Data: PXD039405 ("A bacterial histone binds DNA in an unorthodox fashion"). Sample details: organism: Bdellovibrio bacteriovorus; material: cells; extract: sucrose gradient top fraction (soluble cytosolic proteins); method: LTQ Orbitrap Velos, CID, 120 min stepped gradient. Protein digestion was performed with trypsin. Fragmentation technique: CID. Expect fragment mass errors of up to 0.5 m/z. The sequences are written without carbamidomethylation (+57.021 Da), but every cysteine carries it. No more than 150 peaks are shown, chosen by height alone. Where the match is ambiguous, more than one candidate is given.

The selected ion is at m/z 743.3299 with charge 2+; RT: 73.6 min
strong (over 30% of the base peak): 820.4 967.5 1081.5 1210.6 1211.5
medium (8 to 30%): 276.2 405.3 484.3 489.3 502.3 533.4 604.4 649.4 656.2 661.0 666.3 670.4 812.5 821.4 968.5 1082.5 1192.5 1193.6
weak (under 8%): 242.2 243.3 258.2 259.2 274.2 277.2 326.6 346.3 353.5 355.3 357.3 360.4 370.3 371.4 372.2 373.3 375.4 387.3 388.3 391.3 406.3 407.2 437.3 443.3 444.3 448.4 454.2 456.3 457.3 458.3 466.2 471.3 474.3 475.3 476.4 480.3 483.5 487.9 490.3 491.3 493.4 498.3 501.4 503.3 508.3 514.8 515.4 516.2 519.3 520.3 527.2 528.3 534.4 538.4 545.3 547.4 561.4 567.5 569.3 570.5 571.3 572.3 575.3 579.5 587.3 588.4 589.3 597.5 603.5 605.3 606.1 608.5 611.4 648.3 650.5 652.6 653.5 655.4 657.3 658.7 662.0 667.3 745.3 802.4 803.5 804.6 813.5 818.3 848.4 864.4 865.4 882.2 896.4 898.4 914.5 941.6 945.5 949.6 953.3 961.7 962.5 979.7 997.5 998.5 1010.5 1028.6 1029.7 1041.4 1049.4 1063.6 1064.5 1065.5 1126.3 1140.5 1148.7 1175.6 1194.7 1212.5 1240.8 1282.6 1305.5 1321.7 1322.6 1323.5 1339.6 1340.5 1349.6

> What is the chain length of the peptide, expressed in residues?
The peptide has 12 residues.

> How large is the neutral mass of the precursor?
In daltons, 1484.645, from (m/z − 1.00728) × 2.

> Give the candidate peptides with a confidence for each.
FQENFSEDENVK
Estimated confidence: very high
Competing matches: none in contention

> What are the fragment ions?
820.4 [y7], 1210.6 [y10], 1081.5 [y9], 1211.5 [y10 13C], 967.5 [y8], 604.4 [y5], 666.3 [b5], 821.4 [y7 13C], 276.2 [b2], 661.0 [y11-18(2+)], 1082.5 [y9 13C], 1193.6 [y10-17], 489.3 [y4], 1192.5 [y10-18], 968.5 [y8 13C], 484.3 [y8(2+)], 649.4 [b5-17], 502.3 [b4-17], 405.3 [b3], 259.2 [b2-17], 1339.6 [b11], 519.3 [b4], 605.3 [y5 13C], 387.3 [b3-18], 471.3 [y4-18], 1322.6 [b11-17], 360.4 [y3], 1340.5 [b11 13C], 802.4 [y7-18], 667.3 [b5 13C], 587.3 [y5-17], 1194.7 [y10-17 13C], 650.5 [b5-17 13C], 865.4 [b7-17], 648.3 [b5-18], 520.3 [b4 13C], 490.3 [y4 13C], 1064.5 [y9-17], 503.3 [b4-17 13C], 258.2 [b2-18], 1323.5 [b11-17 13C], 1065.5 [y9-17 13C], 406.3 [b3 13C], 864.4 [b7-18]

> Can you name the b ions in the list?
b2, b3, b4, b5 and b11.

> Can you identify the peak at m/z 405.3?
The peak at m/z 405.3 is assigned to b3, which represents the first 3 residues (FQE), charge 1+.